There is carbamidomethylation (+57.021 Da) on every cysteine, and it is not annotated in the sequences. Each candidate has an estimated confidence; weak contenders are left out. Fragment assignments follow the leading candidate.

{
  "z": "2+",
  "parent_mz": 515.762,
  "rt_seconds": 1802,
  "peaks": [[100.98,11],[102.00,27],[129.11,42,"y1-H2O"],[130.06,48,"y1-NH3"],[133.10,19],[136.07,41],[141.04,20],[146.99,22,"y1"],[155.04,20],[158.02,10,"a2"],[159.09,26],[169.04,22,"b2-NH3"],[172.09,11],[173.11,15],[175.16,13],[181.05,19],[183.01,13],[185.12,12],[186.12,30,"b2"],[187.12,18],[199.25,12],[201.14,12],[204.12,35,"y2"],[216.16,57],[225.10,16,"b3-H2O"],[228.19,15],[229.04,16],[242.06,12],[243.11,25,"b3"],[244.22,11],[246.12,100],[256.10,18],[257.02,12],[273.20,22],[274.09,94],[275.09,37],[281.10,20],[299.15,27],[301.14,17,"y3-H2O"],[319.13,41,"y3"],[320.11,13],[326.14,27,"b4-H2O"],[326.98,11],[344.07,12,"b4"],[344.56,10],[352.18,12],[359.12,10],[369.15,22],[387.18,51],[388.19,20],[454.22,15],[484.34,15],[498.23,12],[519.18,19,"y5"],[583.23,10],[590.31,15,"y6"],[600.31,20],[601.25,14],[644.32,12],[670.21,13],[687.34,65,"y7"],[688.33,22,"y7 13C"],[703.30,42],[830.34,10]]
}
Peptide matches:
- ANGTPASLN(deam)GK (secure, 98%)
Molecular formula: C42H71N13O17 | Calculated monoisotopic mass: 1029.5091 Da | Explained intensity: 31% | Backbone bonds with an ion: 8 of 10 | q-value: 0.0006 | Organism: Mus musculus | Observed mass: 1029.509 Da | Stretches of unproven order: A1-N2, S7-L8

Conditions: The sample was prepared from Mus musculus. Digest: trypsin. Expect fragment mass errors of up to 0.5 m/z.